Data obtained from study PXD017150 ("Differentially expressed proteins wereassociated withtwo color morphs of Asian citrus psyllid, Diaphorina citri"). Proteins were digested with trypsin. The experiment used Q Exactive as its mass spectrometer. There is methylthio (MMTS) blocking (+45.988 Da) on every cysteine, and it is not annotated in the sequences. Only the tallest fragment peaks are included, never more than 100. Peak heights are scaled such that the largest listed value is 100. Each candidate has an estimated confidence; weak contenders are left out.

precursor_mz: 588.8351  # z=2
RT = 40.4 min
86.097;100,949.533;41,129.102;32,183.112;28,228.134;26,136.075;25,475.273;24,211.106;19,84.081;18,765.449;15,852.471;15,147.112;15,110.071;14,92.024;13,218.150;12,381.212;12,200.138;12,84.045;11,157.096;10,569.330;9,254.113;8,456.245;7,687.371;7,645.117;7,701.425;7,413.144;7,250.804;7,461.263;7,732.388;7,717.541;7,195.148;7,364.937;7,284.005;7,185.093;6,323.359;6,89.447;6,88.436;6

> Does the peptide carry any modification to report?
No, none to report.

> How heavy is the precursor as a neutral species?
1175.656 Da, from (m/z − 1.00728) × 2.

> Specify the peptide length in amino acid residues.
Peptide length = 11 residues.

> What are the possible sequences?
LNPSSALLYAK (0.99)

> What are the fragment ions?
84.081: Imm-K-NH3, 86.097: Imm-L/I, 129.102: y1-H2O+, 136.075: Imm-Y, 147.112: y1+, 157.096: int(PS-CO), 185.093: int(PS), 200.138: a2+, 211.106: b2-NH3+, 218.150: y2+, 228.134: b2+, 381.212: y3+, 456.245: int(PSSAL), 475.273: y9++, 569.330: int(PSSALL), 765.449: y7+, 949.533: y9+

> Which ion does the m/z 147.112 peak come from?
Ion y1+ is the peak at m/z 147.112: the last residue (K), charge 1+.